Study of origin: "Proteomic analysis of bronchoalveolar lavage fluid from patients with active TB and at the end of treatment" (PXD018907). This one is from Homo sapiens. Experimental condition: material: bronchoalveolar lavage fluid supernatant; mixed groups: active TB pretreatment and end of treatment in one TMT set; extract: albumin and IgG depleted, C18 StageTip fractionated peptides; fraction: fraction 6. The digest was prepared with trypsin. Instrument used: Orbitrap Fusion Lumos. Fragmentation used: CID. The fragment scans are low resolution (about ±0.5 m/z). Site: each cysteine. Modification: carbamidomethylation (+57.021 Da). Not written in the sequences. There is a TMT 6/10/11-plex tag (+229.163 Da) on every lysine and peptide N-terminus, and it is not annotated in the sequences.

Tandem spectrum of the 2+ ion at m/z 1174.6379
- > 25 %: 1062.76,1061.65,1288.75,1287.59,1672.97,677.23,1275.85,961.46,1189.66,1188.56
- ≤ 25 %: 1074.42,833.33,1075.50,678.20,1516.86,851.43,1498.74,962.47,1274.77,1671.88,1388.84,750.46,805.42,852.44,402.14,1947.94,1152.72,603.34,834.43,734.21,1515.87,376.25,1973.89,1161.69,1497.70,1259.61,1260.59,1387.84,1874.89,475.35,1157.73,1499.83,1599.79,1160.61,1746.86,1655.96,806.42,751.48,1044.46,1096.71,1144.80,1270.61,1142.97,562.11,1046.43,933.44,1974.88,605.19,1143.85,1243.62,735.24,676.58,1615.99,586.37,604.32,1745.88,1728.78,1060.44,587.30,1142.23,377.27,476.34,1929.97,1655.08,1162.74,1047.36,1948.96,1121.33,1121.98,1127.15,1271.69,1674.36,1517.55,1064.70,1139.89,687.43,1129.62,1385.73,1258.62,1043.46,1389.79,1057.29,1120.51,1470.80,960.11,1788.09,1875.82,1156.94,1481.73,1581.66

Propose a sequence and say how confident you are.
GDCDGVQINVPITFQVK (prob. 0.99)

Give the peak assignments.
376.25 y_1, 475.35 y_2, 603.34 y_3, 750.46 y_4, 851.43 y_5, 1061.65 y_7, 1274.77 y_9, 1387.84 y_10, 1515.87 y_11, 1671.88 y_13, 402.14 b_2, 562.11 b_3, 677.23 b_4, 734.21 b_5, 833.33 b_6, 961.46 b_7, 1074.42 b_8, 1188.56 b_9, 1287.59 b_10, 1497.70 b_12, 1745.88 b_14, 586.37 y_3-NH3, 1929.97 y_15-NH3, 1270.61 b_10-NH3, 1581.66 b_13-NH3, 1728.78 b_14-NH3, 805.42 a_6, 933.44 a_7, 1046.43 a_8, 1259.61 a_10, 377.27 y_1 isotope, 476.34 y_2 isotope, 604.32 y_3 isotope, 678.20 b_4 isotope, 735.24 b_5 isotope, 751.48 y_4 isotope, 852.44 y_5 isotope, 962.47 b_7 isotope, 1271.69 b_10-NH3 isotope

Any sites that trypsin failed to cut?
None.

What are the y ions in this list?
y1, y2, y3, y4, y5, y7, y9, y10, y11 and y13.